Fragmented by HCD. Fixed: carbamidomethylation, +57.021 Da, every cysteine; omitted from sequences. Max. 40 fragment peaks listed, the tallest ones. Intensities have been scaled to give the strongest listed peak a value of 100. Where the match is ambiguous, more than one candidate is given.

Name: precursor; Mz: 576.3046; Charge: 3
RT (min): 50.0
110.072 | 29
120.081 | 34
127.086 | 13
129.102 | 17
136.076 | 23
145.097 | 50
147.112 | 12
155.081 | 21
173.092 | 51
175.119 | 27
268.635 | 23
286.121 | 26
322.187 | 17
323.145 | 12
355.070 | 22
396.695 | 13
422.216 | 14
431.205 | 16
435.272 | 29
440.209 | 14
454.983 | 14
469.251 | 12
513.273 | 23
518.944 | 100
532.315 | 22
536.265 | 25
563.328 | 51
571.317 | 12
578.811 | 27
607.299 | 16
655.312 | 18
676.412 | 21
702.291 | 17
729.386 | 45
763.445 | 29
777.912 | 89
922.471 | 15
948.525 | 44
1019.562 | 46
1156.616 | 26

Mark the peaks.
518.944: y14^3; 777.912: y14^2; 173.092: b2; 563.328: y4; 145.097: a2; 1019.562: y9; 729.386: y13^2; 948.525: y8; 120.081: Imm-F; 435.272: y3; 763.445: y6; 110.072: Imm-H; 175.119: y1; 578.811: y10^2; 1156.616: y10; 286.121: int. PGM; 536.265: int. PGMLH; 155.081: b2-H2O; 676.412: y5; 322.187: y2; 607.299: int. PGMLHA

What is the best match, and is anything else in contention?
ATPGMLHAGQSLQIFR - 99%